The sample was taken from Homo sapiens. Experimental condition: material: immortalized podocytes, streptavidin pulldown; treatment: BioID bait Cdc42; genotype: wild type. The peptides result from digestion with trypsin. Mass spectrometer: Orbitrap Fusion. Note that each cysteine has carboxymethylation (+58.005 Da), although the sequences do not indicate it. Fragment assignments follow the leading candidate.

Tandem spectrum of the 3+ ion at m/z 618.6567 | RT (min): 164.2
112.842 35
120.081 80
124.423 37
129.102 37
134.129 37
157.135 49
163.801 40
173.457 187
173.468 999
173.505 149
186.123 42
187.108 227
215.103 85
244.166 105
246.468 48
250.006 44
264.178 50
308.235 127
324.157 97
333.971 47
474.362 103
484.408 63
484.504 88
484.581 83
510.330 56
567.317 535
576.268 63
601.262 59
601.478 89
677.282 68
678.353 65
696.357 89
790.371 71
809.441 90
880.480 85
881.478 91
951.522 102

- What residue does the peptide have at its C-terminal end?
  K, lysine.

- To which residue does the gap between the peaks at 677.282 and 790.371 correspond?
  Peak-to-peak difference 113.089; matches leucine or isoleucine (L/I), residue mass 113.084.

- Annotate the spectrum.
  120.081 = immonium F, 129.102 = y1-H2O, 187.108 = y3++, 215.103 = b2, 244.166 = y2, 324.157 = internal-EPP, 567.317 = y5, 677.282 = b6, 678.353 = y6-H2O, 696.357 = y6, 790.371 = b7, 809.441 = y7, 880.480 = y8, 881.478 = y8 M+1, 951.522 = y9

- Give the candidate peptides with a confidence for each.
  N[Deamidated]VFDEAILAALEPPEPK (prob. 98%)

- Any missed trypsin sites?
  None were missed.

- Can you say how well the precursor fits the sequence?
  Theory gives m/z 618.6559; the error is then +1.3 ppm.